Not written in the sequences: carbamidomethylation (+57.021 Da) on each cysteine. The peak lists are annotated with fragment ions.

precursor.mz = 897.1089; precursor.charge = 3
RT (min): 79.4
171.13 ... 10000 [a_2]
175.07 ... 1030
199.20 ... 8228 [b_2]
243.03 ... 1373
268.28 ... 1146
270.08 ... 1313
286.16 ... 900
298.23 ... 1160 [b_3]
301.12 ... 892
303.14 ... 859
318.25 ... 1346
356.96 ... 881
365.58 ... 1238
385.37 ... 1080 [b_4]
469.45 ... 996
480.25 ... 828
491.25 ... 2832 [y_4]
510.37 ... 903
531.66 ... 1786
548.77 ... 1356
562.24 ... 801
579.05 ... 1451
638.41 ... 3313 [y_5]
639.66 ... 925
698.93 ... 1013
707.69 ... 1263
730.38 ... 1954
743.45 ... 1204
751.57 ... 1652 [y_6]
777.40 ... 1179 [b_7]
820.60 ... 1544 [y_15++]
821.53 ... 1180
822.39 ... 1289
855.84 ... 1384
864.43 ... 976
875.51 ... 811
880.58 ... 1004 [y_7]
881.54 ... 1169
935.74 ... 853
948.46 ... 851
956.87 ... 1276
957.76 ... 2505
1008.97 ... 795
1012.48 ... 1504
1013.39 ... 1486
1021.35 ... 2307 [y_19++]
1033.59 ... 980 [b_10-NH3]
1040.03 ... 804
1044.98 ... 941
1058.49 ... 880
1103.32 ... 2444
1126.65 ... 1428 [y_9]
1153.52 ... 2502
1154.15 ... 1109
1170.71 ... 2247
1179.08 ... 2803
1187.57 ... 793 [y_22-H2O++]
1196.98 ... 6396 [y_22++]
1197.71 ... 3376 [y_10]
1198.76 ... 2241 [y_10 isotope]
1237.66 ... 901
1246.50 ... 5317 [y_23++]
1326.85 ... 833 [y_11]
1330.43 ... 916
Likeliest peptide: VVVSTYQSVSGAGKEAMDELFSQTR
Match probability: 99%
Elemental formula: C115H185N31O41S; Explained intensity: 49%; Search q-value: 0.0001; Order not shown by the fragments: T5-Y6, S8-S10, G11-K14, M17-D18, S22-R25

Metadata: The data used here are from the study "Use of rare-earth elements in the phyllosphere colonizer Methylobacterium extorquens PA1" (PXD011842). The biological material was derived from Methylorubrum extorquens PA1. Digestion protease: trypsin. The measurements used Orbitrap Fusion as the mass spectrometer and HCD for fragmentation. Fragment masses are of low resolution, good to about 0.5 m/z.